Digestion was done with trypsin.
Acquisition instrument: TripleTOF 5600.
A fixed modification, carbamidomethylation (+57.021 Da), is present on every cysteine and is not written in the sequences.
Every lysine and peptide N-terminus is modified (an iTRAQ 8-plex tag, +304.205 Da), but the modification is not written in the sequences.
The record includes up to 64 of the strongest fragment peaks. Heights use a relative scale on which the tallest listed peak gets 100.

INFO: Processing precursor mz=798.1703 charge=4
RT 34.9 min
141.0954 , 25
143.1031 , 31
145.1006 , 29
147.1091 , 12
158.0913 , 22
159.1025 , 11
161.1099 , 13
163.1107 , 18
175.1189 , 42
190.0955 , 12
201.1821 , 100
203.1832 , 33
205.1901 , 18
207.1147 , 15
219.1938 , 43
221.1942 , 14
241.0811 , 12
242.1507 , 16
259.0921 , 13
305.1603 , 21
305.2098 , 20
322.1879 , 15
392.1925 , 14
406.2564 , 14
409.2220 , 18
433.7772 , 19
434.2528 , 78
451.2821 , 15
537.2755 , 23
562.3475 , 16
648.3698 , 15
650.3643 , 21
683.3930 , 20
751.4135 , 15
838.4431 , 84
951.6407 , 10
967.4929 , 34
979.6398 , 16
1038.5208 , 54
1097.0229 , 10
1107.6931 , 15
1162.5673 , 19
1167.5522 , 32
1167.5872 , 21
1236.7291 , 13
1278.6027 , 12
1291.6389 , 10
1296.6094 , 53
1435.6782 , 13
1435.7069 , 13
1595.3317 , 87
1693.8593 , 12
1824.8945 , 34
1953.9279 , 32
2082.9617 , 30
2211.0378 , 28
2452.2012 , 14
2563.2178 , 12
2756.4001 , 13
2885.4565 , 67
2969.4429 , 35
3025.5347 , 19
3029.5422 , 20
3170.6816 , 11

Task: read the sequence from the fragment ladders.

The precursor ion at m/z 798.1703 carries charge 4+, so its neutral mass is 3188.652 Da.

The y ladder begins at 19.018 (water plus a proton) and is read from the C-terminus:
y1 175.1189: +156.1011 = R
y2 322.1879: +147.0690 = F
y3 409.2220: +87.0341 = S
y4 537.2755: +128.0535 = Q
y5 650.3643: +113.0888 = L/I
y6 751.4135: +101.0492 = T
y7 838.4431: +87.0296 = S
y8 967.4929: +129.0498 = E
y9 1038.5208: +71.0279 = A
y10 1167.5522: +129.0314 = E
y11 1296.6094: +129.0572 = E
y ion 1693.8593: +397.2499 = a gap, not read here
y ion 1824.8945: +131.0352 = M
y ion 1953.9279: +129.0334 = E
y ion 2082.9617: +129.0338 = E
y ion 2211.0378: +128.0761 = Q
Difference between MH+ and the last y ion: 978.62 = a gap, not read here

The b series is read from the N-terminus and starts from a proton (1.007):
b1 434.2528: +433.2455 = E with the terminal +304.21
b3 979.6398: +545.3870 = a gap that may be K(+304.21) + L/I (this step gives no order)
b4 1107.6931: +128.0533 = Q
b5 1236.7291: +129.0360 = E

Together the steps give E(545.3870 Da)QEEM(397.2499 Da)EEAESTLQSFR, with each open stretch written as its mass. Leu and Ile weigh the same, so both are written L.

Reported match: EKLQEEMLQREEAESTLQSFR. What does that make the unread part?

K[+304.2054]L weighs 545.384, for the gap of 545.3870.
LQR weighs 397.244, for the gap of 397.2499.
Peptide mass: 3188.660 Da (calculated).

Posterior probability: 99%
What each peak is: {"y(1)-NH3": 158.0913, "y(1)": 175.1189, "EE-H2O internal": 241.0811, "LQ internal": 242.1507, "EE internal": 259.0921, "y(2)-NH3": 305.1603, "whole tag": 305.2098, "y(2)": 322.1879, "y(3)-NH3": 392.1925, "a(1)": 406.2564, "y(3)": 409.2220, "b(2)²⁺": 433.7772, "b(1)": 434.2528, "y(4)": 537.2755, "y(5)": 650.3643, "b(6)²⁺": 683.3930, "y(6)": 751.4135, "y(7)": 838.4431, "a(3)": 951.6407, "y(8)": 967.4929, "b(3)": 979.6398, "y(9)": 1038.5208, "y(18)-H2O²⁺": 1097.0229, "b(4)": 1107.6931, "y(19)²⁺": 1162.5673, "y(10)": 1167.5522, "b(5)": 1236.7291, "y(11)-H2O": 1278.6027, "y(11)": 1296.6094, "y(12)-NH3": 1435.6782, "precursor²⁺": 1595.3317, "y(14)": 1693.8593, "y(15)": 1824.8945, "y(16)": 1953.9279, "y(17)": 2082.9617, "y(18)": 2211.0378, "y(20)": 2756.4001}